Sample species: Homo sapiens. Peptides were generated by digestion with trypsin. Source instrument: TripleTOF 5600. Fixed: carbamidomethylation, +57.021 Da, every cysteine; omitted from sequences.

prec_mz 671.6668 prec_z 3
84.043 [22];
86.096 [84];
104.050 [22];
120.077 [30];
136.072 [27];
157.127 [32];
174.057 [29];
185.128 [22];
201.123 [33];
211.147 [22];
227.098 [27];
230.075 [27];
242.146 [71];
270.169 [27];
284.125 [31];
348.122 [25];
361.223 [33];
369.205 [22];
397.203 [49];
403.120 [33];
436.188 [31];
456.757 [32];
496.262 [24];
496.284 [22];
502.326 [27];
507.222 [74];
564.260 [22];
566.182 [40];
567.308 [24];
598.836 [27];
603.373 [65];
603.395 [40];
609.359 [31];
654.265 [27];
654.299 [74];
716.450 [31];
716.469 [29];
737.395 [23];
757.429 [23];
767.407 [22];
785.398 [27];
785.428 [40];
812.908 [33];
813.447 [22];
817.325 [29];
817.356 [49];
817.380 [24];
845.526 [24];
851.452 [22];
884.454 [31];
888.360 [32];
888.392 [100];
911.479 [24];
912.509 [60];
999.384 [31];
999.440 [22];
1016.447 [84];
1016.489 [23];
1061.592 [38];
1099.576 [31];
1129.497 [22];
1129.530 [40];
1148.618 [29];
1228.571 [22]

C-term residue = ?
Lysine, symbol K.

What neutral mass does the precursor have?
In daltons, 2011.979, from (m/z − 1.00728) × 3.

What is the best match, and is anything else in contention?
ALGFPEGLVIQAYFACEK
Reliability: very likely, 90%

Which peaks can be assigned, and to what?
| m/z | ion |
|---|---|
| 436.188 | y3 |
| 507.222 | y4 |
| 654.299 | y5 |
| 817.356 | y6 |
| 888.392 | y7 |
| 1016.447 | y8 |
| 1129.530 | y9 |
| 812.908 | y14^2 |
| 185.128 | b2 |
| 242.146 | b3 |
| 785.428 | b8 |
| 999.440 | y8-NH3 |
| 767.407 | b8-H2O |
| 757.429 | a8 |
| 284.125 | PEG internal |
| 609.359 | PEGLVI internal |
| 86.096 | immonium L/I |

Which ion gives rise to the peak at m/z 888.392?
The m/z 888.392 peak is y7, meaning the last 7 residues (AYFACEK), charge 1+.

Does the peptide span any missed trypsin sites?
Zero.

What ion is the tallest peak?
The signal at m/z 888.392 is annotated y7: the last 7 residues (AYFACEK), charge 1+.